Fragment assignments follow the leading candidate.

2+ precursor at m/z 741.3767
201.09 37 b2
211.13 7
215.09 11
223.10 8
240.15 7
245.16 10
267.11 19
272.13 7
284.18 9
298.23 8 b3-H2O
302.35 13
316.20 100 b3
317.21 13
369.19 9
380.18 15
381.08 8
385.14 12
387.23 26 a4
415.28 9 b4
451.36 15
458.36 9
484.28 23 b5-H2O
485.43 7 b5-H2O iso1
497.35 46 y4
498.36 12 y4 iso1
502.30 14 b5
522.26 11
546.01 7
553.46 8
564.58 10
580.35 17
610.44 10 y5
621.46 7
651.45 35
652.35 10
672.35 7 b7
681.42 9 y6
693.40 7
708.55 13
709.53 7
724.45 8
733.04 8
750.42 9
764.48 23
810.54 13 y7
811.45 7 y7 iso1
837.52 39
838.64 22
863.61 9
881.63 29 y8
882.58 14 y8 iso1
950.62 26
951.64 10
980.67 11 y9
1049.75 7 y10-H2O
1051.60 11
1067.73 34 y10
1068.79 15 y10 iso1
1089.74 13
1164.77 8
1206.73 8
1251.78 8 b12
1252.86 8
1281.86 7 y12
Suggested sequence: AEDVSVAEAIHEIV
ID confidence: 0.99
Intensity explained: 47%
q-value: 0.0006
Species: Arabidopsis thaliana
Cleavage: one end was not made by the enzyme

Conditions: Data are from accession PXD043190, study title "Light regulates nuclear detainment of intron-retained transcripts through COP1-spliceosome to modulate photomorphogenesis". Organism: Arabidopsis thaliana. Experimental condition: genotype: DCS4 overexpression (Flag tag); treatment: immunoprecipitation bait DCS4 (Flag tag). The digestion used trypsin. MS/MS on Orbitrap Fusion, fragmentation by HCD. Fragment tolerance: 0.5 m/z.